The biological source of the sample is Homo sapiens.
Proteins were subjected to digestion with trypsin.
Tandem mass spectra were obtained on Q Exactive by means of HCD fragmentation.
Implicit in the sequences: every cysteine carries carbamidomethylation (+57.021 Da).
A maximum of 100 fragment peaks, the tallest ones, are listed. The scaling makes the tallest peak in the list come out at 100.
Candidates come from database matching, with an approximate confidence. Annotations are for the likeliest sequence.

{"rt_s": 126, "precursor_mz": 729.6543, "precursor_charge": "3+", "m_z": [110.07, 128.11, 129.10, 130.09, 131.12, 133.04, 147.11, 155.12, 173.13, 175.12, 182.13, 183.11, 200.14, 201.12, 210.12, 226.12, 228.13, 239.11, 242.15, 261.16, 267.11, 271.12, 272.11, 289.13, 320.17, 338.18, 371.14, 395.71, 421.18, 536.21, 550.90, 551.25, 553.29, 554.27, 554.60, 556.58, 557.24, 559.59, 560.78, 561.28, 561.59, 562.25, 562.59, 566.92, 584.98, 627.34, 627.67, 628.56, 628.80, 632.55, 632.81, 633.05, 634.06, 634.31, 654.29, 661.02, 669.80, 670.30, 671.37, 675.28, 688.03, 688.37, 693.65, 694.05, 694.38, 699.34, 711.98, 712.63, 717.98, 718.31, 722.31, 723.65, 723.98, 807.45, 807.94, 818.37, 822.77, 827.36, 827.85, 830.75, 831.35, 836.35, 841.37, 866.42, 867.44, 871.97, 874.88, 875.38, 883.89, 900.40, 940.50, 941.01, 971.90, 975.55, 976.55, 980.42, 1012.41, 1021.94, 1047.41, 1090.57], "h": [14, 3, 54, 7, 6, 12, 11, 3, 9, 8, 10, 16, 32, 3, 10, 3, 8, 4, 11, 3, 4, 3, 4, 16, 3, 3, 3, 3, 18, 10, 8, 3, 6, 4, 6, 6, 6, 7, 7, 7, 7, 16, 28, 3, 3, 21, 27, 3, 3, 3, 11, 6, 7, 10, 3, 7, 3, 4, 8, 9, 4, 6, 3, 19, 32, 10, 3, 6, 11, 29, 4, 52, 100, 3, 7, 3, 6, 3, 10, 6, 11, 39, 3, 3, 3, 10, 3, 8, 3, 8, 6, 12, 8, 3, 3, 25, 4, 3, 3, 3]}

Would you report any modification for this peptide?
No, none.

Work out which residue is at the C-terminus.
Lysine, symbol K.

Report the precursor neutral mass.
2185.941 Da, from (m/z − 1.00728) × 3.

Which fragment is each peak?
147.11 (y1 +K) | 261.16 (y2 +N) | 421.18 (y3 +C) | 536.21 (y4 +D) | 831.35 (y7 +GTH) | 1047.41 (y9 +TD) | 836.35 (y14 2+) | 900.40 (y15 2+ +K) | 980.42 (y16 2+ +C) | 228.13 (b2 +QV) | 883.89 (b15 2+) | 129.10 (y1-H2O) | 130.09 (y1-NH3) | 827.36 (y14-H2O 2+) | 827.85 (y14-NH3 2+) | 971.90 (y16-NH3 2+) | 210.12 (b2-H2O) | 371.14 (b3-NH3) | 669.80 (b11-H2O 2+) | 670.30 (b11-NH3 2+) | 874.88 (b15-H2O 2+) | 875.38 (b15-NH3 2+) | 1012.41 (b17-NH3 2+) | 200.14 (a2) | 723.65 (parent-H2O 3+) | 723.98 (parent-NH3 3+) | 239.11 (internal-TH) | 289.13 (internal-CK) | 110.07 (immonium H) | 133.04 (immonium C(cam))

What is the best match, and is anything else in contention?
QVCKPRNPCTDGTHDCNK
Reliability: very strong, 99%
Other contenders: none in contention

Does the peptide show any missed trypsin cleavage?
Cleavage did not occur after R6; the total is 1.

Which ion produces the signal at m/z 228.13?
The ion b2 accounts for m/z 228.13: the first 2 residues (QV), charge 1+.

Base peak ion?
The ion observed at m/z 723.98 is parent-NH3 3+. It represents the whole peptide after loss of ammonia.

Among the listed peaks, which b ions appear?
b2 and b15.